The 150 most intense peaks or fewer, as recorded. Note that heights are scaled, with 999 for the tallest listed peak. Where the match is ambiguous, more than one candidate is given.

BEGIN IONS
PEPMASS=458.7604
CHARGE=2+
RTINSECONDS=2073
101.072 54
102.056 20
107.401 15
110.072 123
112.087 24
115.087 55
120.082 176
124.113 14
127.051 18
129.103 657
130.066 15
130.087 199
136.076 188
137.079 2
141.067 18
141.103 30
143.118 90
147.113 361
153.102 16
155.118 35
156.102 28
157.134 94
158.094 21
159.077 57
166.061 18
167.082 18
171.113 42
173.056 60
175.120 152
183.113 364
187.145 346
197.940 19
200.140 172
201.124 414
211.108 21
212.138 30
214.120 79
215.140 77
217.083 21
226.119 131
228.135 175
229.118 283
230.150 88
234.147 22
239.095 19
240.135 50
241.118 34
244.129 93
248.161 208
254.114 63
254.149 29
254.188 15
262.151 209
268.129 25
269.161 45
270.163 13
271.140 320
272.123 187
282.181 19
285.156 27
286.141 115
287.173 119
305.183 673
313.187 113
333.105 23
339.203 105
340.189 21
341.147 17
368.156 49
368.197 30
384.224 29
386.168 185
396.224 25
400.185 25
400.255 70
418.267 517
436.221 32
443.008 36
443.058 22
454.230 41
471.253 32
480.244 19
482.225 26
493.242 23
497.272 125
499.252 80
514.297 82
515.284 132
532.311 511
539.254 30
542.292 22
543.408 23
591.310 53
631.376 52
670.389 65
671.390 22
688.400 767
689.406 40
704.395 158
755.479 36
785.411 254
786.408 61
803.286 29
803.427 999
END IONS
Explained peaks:
147.11 → y(1)
248.16 → y(2)
305.18 → y(3)
418.27 → y(4)
532.31 → y(5)
631.38 → y(6)
688.40 → y(7)
803.43 → y(8)
229.12 → b(2)
286.14 → b(3)
499.25 → b(5)
129.10 → y(1)-H2O
130.09 → y(1)-NH3
230.15 → y(2)-H2O
287.17 → y(3)-H2O
400.26 → y(4)-H2O
514.30 → y(5)-H2O
515.28 → y(5)-NH3
670.39 → y(7)-H2O
785.41 → y(8)-H2O
211.11 → b(2)-H2O
268.13 → b(3)-H2O
482.23 → b(5)-NH3
201.12 → a(2)
141.07 → internal GT-H2O
143.12 → internal LG-CO
159.08 → internal GT
171.11 → internal LG
173.06 → internal DG
200.14 → internal NL-CO
214.12 → internal VN
228.14 → internal NL
271.14 → internal GVN
272.12 → internal DGV
285.16 → internal NLG
384.22 → internal GVNL
386.17 → internal DGVN
671.39 → y(7)-H2O isotope
689.41 → y(7) isotope
786.41 → y(8)-H2O isotope
Interpretation: IDGVNLGTK
Confidence: almost certain, 99%
PTMs: none
Elemental formula: C39H69N11O14
Share of listed intensity explained: 69%
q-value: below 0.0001
Measured neutral mass: 915.506 Da

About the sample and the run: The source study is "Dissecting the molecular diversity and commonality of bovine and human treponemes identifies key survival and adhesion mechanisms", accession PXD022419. Sample conditions: material: cell pellet. Peptides were generated by digestion with trypsin. Instrument | Q Exactive.